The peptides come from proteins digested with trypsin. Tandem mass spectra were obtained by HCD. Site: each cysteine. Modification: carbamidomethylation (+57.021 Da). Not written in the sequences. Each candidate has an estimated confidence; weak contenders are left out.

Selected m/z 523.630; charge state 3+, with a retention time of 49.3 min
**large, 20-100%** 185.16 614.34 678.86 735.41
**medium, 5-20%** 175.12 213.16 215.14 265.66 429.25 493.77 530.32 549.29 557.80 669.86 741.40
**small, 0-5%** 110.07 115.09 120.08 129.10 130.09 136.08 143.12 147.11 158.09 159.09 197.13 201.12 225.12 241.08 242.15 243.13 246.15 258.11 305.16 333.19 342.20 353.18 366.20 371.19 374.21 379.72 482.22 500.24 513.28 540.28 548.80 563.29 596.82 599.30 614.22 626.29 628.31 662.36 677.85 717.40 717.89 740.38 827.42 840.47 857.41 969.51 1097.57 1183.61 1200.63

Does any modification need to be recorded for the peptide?
Nope.

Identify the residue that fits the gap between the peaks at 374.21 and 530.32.
Taking the difference yields 156.11, in agreement with arginine (R), residue mass 156.10.

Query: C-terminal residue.
R = arginine.

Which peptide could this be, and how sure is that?
VLELQEVIDRQAR [99%]

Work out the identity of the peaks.
678.86 = y11++ | 185.16 = a2 | 735.41 = y12++ | 614.34 = y10++ | 213.16 = b2 | 557.80 = y9++ | 669.86 = y11-H2O++ | 175.12 = y1 | 493.77 = y8++ | 530.32 = y4 | 265.66 = y4++ | 215.14 = internal LE-CO | 741.40 = y6-NH3 | 429.25 = y7++ | 549.29 = y9-NH3++ | 243.13 = internal LE | 969.51 = y8-NH3 | 628.31 = y5-NH3 | 840.47 = y7-NH3 | 342.20 = b3 | 371.19 = internal ELQ | 258.11 = internal QE | 1097.57 = y9-NH3 | 548.80 = y9-H2O++ | 374.21 = y3 | 353.18 = internal ELQ-H2O | 379.72 = y6++ | 242.15 = internal LQ | 225.12 = internal LE-H2O | 500.24 = internal ELQE | 246.15 = y2 | 158.09 = y1-NH3 | 513.28 = y4-NH3 | 662.36 = b11++